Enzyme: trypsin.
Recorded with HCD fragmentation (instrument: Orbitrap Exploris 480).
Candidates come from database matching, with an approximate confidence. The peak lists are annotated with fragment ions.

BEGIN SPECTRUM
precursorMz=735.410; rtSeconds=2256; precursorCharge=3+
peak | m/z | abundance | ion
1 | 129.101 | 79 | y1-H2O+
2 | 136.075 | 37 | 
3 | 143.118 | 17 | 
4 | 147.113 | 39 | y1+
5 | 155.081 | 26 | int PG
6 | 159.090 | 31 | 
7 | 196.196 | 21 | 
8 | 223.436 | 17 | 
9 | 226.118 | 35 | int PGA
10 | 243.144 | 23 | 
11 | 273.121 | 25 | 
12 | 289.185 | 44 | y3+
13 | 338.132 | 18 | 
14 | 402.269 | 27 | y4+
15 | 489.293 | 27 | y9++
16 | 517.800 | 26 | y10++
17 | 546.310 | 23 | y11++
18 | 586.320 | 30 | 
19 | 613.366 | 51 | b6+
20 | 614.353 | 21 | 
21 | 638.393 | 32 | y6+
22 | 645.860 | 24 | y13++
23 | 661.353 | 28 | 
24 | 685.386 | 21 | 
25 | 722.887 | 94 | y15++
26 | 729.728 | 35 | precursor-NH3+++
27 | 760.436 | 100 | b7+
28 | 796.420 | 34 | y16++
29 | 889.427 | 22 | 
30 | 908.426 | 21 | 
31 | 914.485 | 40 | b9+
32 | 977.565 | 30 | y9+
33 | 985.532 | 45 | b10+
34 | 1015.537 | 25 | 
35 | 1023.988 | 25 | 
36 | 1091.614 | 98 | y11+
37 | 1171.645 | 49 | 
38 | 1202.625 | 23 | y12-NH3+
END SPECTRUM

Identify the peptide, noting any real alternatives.
KLNSAVFPGAQGGPLEHVIAAK
Conf.: high
Next best: none close